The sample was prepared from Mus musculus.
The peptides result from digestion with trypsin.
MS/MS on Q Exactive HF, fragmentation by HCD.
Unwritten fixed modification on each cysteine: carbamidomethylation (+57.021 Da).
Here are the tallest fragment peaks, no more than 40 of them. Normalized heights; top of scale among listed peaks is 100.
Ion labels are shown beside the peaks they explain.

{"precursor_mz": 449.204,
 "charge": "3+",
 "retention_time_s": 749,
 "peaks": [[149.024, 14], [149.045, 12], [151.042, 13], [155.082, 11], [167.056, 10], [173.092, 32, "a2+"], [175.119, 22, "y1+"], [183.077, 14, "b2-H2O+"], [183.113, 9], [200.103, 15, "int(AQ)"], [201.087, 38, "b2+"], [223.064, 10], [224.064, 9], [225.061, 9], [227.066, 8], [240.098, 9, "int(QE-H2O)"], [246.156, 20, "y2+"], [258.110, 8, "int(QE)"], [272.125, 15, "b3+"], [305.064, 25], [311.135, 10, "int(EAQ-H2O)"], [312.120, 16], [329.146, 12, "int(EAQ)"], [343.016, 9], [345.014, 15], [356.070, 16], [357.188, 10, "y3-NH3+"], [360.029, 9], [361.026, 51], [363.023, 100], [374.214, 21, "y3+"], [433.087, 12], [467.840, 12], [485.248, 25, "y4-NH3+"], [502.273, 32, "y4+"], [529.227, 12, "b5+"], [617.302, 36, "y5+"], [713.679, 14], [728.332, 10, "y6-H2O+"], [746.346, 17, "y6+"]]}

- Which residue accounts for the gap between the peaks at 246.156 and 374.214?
  For a gap of 128.058, the match is glutamine (Q), with residue mass 128.059.

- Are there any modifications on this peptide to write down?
  Nope.

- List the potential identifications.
  * AEAQEAEDQQAR (prob. 99%)